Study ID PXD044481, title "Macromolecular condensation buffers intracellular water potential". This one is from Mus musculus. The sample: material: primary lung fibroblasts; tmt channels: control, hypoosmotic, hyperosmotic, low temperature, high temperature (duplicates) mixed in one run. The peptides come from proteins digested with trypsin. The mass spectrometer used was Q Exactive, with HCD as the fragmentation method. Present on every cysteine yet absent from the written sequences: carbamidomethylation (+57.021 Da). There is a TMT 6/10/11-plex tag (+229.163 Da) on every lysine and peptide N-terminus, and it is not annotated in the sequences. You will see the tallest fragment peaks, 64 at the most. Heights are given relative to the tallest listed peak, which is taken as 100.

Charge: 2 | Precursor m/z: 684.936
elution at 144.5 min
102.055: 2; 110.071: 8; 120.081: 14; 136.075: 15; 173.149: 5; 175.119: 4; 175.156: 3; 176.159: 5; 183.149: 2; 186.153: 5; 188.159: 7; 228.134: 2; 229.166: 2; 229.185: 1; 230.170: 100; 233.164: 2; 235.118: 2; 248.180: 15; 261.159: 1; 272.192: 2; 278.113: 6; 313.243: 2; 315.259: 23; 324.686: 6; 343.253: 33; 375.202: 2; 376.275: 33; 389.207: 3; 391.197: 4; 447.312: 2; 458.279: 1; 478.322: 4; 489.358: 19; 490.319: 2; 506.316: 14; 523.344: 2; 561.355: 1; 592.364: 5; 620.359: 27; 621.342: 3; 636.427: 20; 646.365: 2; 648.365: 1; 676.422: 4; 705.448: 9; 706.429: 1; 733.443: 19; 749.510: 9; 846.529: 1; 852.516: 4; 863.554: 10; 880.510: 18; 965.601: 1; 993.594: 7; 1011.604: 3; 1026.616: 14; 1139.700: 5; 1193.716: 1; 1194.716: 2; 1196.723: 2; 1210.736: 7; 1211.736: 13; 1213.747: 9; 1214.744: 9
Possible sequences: {"LYNLFLK": 0.99}
Molecular formula: C62[13C]8H111N11[15N]2O14; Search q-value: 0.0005; Protein match: Succinate--CoA ligase [ADP-forming] subunit beta, mitochondrial (Sucla2, Q9Z2I9); Neutral mass: 1367.857 Da; Stretches of unproven order: none
Annotation: y_1 = 376.275 | y_2 = 489.358 | y_3 = 636.427 | y_4 = 749.510 | y_5 = 863.554 | y_6 = 1026.616 | b_1 = 343.253 | b_2 = 506.316 | b_3 = 620.359 | b_4 = 733.443 | b_5 = 880.510 | b_6 = 993.594 | y_5-NH3 = 846.529 | a_1 = 315.259 | a_2 = 478.322 | a_3 = 592.364 | a_4 = 705.448 | a_5 = 852.516 | a_6 = 965.601 | p-NH3^2 = 676.422 | internal NL = 228.134 | internal LF-CO = 233.164 | internal LF = 261.159 | internal YN = 278.113 | internal NLF = 375.202 | internal YNL = 391.197 | Imm-F = 120.081 | Imm-Y = 136.075 | intact tag = 230.170